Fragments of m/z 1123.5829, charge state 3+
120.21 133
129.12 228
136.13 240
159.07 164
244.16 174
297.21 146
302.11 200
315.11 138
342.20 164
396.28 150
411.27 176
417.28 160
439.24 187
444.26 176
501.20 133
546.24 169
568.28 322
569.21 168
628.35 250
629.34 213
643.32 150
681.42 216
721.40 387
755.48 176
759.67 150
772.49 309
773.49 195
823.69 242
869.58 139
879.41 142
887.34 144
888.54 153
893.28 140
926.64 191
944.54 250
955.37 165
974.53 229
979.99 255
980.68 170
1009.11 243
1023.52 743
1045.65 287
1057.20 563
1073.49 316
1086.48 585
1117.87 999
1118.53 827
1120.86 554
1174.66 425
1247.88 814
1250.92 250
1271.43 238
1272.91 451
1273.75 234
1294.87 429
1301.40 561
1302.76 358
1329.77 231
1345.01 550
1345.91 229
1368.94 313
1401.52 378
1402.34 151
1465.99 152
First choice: LSTHELTSLLEKELEQSQKEASDLLEQNR (high, 99%)
PTMs: none | Monoisotopic mass: 3367.7107 Da | Mass error: +4.8 ppm | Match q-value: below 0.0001 | Measured neutral mass: 3367.727 Da
Ions assigned: 302.11 b3; 411.27 a4; 417.28 y3; 439.24 b4; 444.26 y7++; 546.24 y4; 568.28 b5; 681.42 b6; 755.48 y6-NH3; 759.67 y13++; 772.49 y6; 773.49 y6 isotope; 823.69 y14++; 869.58 b8; 926.64 b16++; 944.54 y16++; 974.53 y8; 1009.11 y17++; 1023.52 y26+++; 1045.65 y9; 1057.20 y27+++; 1073.49 y18++; 1117.87 precursor-H2O+++; 1174.66 y10; 1250.92 y21++; 1302.76 y11; 1345.01 y23++; 1401.52 y24++; 1465.99 y25++

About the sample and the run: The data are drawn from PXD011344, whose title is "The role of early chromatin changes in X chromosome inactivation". The material is from Mus musculus. Sample details: strain: TX1072 female embryonic stem cell line or derived clone; material: embryonic stem cell nuclear extract; extract: anti-FLAG immunoprecipitation, on-bead digest. Digestion was done with trypsin. Fragmentation by HCD; spectra measured on Orbitrap Fusion. Low-resolution MS/MS; allow 0.5 m/z on fragment masses.